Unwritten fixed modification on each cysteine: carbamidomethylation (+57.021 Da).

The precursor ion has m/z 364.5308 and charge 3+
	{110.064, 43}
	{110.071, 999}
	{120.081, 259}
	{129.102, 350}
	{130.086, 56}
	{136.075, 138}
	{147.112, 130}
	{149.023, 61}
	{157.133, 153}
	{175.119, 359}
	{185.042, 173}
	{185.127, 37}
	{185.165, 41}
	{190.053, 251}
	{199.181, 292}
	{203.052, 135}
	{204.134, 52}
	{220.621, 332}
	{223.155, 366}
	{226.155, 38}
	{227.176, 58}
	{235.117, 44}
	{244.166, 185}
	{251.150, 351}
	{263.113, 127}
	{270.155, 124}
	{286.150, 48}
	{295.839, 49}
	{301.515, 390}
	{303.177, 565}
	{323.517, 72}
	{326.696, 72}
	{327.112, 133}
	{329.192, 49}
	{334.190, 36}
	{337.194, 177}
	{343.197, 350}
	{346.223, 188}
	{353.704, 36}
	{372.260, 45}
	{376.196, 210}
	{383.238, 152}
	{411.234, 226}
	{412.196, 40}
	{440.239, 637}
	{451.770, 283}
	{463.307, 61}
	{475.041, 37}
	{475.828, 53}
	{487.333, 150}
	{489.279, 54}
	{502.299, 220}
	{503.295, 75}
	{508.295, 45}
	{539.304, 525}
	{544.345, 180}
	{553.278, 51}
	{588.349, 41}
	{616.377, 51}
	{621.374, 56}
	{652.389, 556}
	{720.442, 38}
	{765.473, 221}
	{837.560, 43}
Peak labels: 175.119 = y1+ | 303.177 = y2+ | 440.239 = y3+ | 220.621 = y3++ | 539.304 = y4+ | 270.155 = y4++ | 652.389 = y5+ | 326.696 = y5++ | 765.473 = y6+ | 383.238 = y6++ | 451.770 = y7++ | 301.515 = y7+++ | 190.053 = b1+ | 327.112 = b2+ | 553.278 = b4+ | 286.150 = y2-NH3+ | 263.113 = b2-CH4SO+ | 376.196 = b3-CH4SO+ | 489.279 = b4-CH4SO+ | 588.349 = b5-CH4SO+ | 412.196 = a3+ | 343.197 = p-CH4SO+++ | 199.181 = internal-LI-CO | 223.155 = internal-HL-CO | 227.176 = internal-LI | 251.150 = internal-HL | 110.071 = immonium H
Suggested sequence: [+42.0106]-M[+15.9949]HLIVHQR
Confidence: firm
PTMs: acetylation on the N-terminus and oxidation on M1
Precursor mass error: -0.0 ppm
Explained intensity: 67%
Bond coverage: 7 of 7
Observed mass: 1090.571 Da

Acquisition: Taxonomy: Homo sapiens. Precursor fragmentation: HCD.